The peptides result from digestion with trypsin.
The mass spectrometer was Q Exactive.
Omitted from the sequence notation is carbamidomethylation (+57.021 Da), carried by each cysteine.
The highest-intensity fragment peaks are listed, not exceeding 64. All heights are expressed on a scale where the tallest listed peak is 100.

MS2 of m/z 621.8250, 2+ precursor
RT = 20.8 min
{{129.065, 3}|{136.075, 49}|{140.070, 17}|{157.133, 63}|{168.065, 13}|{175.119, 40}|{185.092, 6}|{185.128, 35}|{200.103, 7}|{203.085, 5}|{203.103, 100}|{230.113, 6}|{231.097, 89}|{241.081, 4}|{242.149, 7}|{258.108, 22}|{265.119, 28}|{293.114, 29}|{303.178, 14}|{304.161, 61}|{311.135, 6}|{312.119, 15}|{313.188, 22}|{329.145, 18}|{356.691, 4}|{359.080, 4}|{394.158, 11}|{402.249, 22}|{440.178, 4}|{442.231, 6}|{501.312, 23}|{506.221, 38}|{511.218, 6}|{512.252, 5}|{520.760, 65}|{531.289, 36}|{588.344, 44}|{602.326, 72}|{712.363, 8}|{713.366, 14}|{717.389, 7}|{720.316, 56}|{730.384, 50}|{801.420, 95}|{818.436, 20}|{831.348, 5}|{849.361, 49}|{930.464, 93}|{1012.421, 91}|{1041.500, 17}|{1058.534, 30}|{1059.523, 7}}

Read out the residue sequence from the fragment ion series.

The precursor at m/z 621.8250, charge 2+, has a neutral mass of 1241.635 Da.

The y-ion series, read from the C-terminus, with a start of 19.018 (water plus a proton):
y1 175.119: +156.101 = R
y2 303.178: +128.059 = Q
y3 402.249: +99.071 = V
y4 531.289: +129.040 = E
y5 602.326: +71.037 = A
y6 730.384: +128.058 = Q
y7 801.420: +71.036 = A
y8 930.464: +129.044 = E
y9 1058.534: +128.070 = Q
MH+ - last y ion: 184.11 = a gap that fits A + L/I (order open)

b series, N-terminal residue first, counted from a proton (1.007):
b2 185.128: +184.121 = a gap that fits A + L/I (order open)
b3 313.188: +128.060 = Q
b4 442.231: +129.043 = E
b(n) 712.363: +270.132 = a gap that fits N + R (order open)

From these steps alone: {184.121}QEAQAEVQR.

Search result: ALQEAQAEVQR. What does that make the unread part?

184.121: AL, 184.121 by calculation
Calculated mass 1241.636 Da; observed 1241.635 Da.

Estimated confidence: very strong, 99%
Peak identities:
y(7)	801.420
y(8)	930.464
y(5)	602.326
y(9)-18(2+)	520.760
a(2)	157.133
y(6)	730.384
y(1)	175.119
y(4)	531.289
b(2)	185.128
y(9)	1058.534
int QE	258.108
y(3)	402.249
b(3)	313.188
int QEA	329.145
y(9)-17	1041.500
y(2)	303.178
b(7)	712.363
int AQ	200.103
int LQ	242.149
int QEA-18	311.135
b(4)	442.231
int QE-28	230.113
y(6)-18(2+)	356.691
Another precursor seems to contribute: TEYEVDSDER (2+), giving b(2) 231.097, y(2) 304.161, b(3) 394.158, y(4) 506.221, y(6) 720.316, y(7) 849.361, y(8) 1012.421